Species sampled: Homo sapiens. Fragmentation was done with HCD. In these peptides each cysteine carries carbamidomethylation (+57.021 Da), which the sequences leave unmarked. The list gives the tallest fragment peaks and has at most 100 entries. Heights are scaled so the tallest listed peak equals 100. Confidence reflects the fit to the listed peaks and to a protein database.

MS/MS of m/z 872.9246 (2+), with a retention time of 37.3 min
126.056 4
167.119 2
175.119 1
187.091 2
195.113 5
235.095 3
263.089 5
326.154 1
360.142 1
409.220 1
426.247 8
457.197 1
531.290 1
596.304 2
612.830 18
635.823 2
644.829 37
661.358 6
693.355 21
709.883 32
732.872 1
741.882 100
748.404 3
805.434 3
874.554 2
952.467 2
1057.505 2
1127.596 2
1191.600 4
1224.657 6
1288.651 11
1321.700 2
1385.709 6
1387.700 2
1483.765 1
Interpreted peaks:
741.882	y16++
644.829	y14++
709.883	y16-CH4SO++
693.355	y15++
612.830	y14-CH4SO++
1288.651	y14
426.247	y4
661.358	y15-CH4SO++
1385.709	y15
1224.657	y14-CH4SO
263.089	b2
195.113	internal-PP
1191.600	y13
235.095	a2
805.434	y9
1321.700	y15-CH4SO
596.304	y13++
167.119	internal-PP-CO
1127.596	y13-CH4SO
952.467	y10
457.197	b4
326.154	internal-MPP
409.220	y4-NH3
360.142	b3
175.119	y1
Peptide candidates:
- MMPPPPAAM(ox)GPPGAPPGR, 99%
Modified residues: oxidation on M9
Chemical formula: C76H121N21O20S3
Share of listed intensity explained: 93%
Bond coverage: 8 of 17
Protein: Segment polarity protein dishevelled homolog DVL-3 (DVL3, Q92997)
Protein positions: 668-685
Species: Homo sapiens
Order not fixed by the main ion series: P6-A8, G10-A14, P15-G17